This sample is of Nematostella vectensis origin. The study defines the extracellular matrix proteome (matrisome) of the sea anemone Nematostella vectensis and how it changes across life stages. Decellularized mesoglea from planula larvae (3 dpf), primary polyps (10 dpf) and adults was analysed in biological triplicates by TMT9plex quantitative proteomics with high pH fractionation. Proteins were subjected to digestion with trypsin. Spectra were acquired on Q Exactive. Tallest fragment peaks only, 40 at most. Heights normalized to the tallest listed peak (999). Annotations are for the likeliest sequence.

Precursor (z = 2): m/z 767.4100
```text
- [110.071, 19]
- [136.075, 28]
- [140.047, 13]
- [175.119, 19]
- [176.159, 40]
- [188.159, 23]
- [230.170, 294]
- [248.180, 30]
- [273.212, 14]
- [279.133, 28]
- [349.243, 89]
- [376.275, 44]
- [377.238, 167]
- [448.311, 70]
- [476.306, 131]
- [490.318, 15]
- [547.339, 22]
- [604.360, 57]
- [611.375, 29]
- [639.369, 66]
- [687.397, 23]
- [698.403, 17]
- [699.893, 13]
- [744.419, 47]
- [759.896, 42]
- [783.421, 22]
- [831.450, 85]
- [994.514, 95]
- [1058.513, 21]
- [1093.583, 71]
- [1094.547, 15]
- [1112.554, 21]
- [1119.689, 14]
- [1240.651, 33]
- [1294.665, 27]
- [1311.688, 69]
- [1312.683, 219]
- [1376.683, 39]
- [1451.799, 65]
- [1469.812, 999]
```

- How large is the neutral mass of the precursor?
  Using (m/z − 1.00728) × 2, the mass is 1532.805 Da.

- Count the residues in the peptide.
  10 residues.

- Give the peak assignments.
  136.08 imm Y | 230.17 intact tag | 349.24 a1 | 376.28 y1 | 377.24 b1 | 448.31 a2 | 476.31 b2 | 490.32 y2 | 547.34 y3 | 604.36 y4 | 611.38 a3 | 639.37 b3 | 687.40 y5-CH4SO | 744.42 y6-CH4SO | 783.42 b5 | 831.45 y7-CH4SO | 994.51 y8-CH4SO | 1058.51 y8 | 1093.58 y9-CH4SO | 1094.55 b9-CH4SO

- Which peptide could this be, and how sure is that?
  #1 [+229.1629]-FVYSGM[+15.9949]GGNK[+229.1629]	99%